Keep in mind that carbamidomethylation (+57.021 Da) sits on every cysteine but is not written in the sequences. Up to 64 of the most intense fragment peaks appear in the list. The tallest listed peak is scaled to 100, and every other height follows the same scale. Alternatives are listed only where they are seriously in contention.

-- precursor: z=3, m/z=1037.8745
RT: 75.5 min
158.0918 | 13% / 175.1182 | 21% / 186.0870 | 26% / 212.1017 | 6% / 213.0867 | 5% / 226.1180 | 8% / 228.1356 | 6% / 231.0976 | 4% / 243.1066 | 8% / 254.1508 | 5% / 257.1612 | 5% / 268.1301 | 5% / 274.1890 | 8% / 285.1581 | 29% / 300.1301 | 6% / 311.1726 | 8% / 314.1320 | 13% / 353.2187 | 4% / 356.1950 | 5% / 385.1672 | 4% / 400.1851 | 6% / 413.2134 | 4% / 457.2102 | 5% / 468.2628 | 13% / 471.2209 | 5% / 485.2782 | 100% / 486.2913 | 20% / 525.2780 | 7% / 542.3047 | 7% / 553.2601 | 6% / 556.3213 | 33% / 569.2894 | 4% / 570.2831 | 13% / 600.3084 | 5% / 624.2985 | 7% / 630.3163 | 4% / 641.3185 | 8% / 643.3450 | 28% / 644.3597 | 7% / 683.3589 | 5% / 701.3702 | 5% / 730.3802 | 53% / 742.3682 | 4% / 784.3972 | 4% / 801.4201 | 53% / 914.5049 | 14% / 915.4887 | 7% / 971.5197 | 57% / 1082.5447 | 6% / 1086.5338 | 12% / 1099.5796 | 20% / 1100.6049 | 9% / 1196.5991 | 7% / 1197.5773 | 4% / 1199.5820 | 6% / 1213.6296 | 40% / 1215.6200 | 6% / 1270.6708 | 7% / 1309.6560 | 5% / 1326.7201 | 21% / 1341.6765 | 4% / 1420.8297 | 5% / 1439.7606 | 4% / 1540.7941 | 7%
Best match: NAVDGLATCALLAATETLLNQGLASSAPNVR
Assignment confidence: 99%
Precursor error: -0.4 ppm; Intensity explained: 81%; Protein's organism: Mycobacterium tuberculosis; Precursor neutral mass: 3110.602 Da; Order not shown by the fragments: N1-A2, C9-L11, L12-A13, T15-L18, P28-N29
Peak identities: 158.0918 is a2, 175.1182 is y1, 186.0870 is b2, 212.1017 is int(PN), 213.0867 is int(TE-H2O), 228.1356 is int(LN), 231.0976 is int(TE), 243.1066 is int(NQ), 257.1612 is a3, 268.1301 is b3-NH3, 274.1890 is y2, 285.1581 is b3, 300.1301 is int(NQG), 311.1726 is int(PNV), 356.1950 is int(LNQ), 400.1851 is b4, 413.2134 is int(LNQG), 457.2102 is b5, 468.2628 is y4-NH3, 485.2782 is y4, 553.2601 is b6-NH3, 556.3213 is y5, 570.2831 is b6, 624.2985 is b7-NH3, 641.3185 is b7, 643.3450 is y6, 730.3802 is y7, 742.3682 is b8, 784.3972 is y8-NH3, 801.4201 is y8, 914.5049 is y9, 971.5197 is y10, 1082.5447 is y11-NH3, 1086.5338 is b11, 1099.5796 is y11, 1196.5991 is y12-NH3, 1213.6296 is y12, 1270.6708 is b13, 1326.7201 is y13, 1341.6765 is b14

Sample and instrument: Sample from Mycobacterium tuberculosis. Conditions of this sample: material: cells; medium: Middlebrook 7H9 with OADC; extract: whole-cell lysate, in-gel trypsin digest. Enzymatic digestion was performed using trypsin. Analysis was carried out on Q Exactive.